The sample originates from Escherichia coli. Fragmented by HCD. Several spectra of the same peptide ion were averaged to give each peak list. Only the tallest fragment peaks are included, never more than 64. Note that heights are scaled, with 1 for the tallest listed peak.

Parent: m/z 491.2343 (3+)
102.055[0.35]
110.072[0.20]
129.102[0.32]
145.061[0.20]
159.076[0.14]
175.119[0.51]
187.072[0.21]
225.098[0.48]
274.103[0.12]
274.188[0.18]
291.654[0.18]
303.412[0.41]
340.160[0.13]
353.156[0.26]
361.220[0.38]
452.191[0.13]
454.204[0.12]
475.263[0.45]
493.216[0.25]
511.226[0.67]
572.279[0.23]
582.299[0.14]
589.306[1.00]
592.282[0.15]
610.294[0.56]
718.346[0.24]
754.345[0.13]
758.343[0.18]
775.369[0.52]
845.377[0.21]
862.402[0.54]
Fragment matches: {"y1": 175.119, "y2": 274.188, "y3": 361.220, "y4": 475.263, "y5": 589.306, "y6": 718.346, "y7": 775.369, "y8": 862.402, "b2": 225.098, "b3": 353.156, "b4": 454.204, "b5": 511.226, "b6": 610.294, "b8": 754.345, "y5-NH3": 572.279, "y7-NH3": 758.343, "y8-NH3": 845.377, "b5-H2O": 493.216, "b6-H2O": 592.282, "b7-H2O++": 340.160, "a6": 582.299, "SG internal": 145.061, "TG internal": 159.076, "GE internal": 187.072, "SGE internal": 274.103, "imm(E)": 102.055, "imm(H)": 110.072}
Likeliest peptide: SHQTGVSGENNSVR
Conf.: confident, 99%
Formula: C57H94N22O24; Cleavages seen: 12 of 13; Residues whose order the peaks leave open: S1-H2